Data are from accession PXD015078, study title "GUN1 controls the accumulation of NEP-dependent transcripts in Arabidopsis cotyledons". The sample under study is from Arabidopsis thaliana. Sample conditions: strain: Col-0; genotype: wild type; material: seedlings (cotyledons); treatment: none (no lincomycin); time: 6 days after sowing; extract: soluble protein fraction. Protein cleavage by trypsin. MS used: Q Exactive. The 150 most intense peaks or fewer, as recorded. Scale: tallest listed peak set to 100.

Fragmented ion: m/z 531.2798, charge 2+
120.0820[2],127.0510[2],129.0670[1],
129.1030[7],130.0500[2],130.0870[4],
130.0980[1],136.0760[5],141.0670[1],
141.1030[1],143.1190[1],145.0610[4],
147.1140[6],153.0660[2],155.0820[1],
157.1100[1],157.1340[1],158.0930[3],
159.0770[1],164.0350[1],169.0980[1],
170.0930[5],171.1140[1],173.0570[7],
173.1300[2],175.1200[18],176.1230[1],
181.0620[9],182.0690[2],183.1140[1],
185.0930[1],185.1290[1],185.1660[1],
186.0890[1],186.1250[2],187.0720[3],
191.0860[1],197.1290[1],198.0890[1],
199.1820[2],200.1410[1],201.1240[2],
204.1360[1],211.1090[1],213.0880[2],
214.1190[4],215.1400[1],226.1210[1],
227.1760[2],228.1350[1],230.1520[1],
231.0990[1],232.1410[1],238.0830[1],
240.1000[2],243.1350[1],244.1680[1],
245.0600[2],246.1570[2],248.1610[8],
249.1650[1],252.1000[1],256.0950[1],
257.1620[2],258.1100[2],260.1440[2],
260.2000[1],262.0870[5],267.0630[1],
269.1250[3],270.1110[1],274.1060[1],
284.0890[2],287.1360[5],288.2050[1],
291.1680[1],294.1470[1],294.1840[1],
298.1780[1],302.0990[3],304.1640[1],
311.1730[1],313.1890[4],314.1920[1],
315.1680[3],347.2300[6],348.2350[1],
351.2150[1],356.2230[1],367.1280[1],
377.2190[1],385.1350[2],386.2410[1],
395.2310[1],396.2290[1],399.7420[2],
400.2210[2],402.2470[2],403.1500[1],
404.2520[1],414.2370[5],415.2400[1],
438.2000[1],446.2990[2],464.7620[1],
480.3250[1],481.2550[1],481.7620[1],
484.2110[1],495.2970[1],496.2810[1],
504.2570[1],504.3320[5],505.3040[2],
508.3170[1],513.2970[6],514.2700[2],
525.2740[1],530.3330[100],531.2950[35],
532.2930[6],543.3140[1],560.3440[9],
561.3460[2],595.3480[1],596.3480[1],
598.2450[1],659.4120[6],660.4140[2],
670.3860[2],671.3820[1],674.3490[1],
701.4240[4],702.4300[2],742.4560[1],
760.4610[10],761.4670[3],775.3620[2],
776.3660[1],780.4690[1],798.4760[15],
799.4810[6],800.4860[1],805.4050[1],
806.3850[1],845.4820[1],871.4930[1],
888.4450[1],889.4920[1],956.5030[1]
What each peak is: 129.1030 y1-H2O, 130.0870 y1-NH3, 145.0610 a2, 147.1140 y1, 173.0570 b2, 230.1520 y2-H2O, 248.1610 y2, 249.1650 y2 13C, 274.1060 a3, 284.0890 b3-H2O, 302.0990 b3, 313.1890 internal-VNV, 314.1920 internal-VNV 13C, 315.1680 internal-TVN, 347.2300 y3, 348.2350 y3 13C, 385.1350 b4-H2O, 403.1500 b4, 414.2370 internal-TVNV, 415.2400 internal-TVNV 13C, 446.2990 y4, 464.7620 y9-H2O^2, 484.2110 b5-H2O, 543.3140 y5-NH3, 560.3440 y5, 561.3460 y5 13C, 598.2450 b6-H2O, 659.4120 y6, 660.4140 y6 13C, 742.4560 y7-H2O, 760.4610 y7, 761.4670 y7 13C, 871.4930 y8-H2O, 889.4920 y8
Match: DGETVNVVTK
Confidence: confident
Mods: none | Chemical formula: C44H76N12O18 | Error: +4.7 ppm | Observed mass: 1060.545 Da | Stretches of unproven order: D1-G2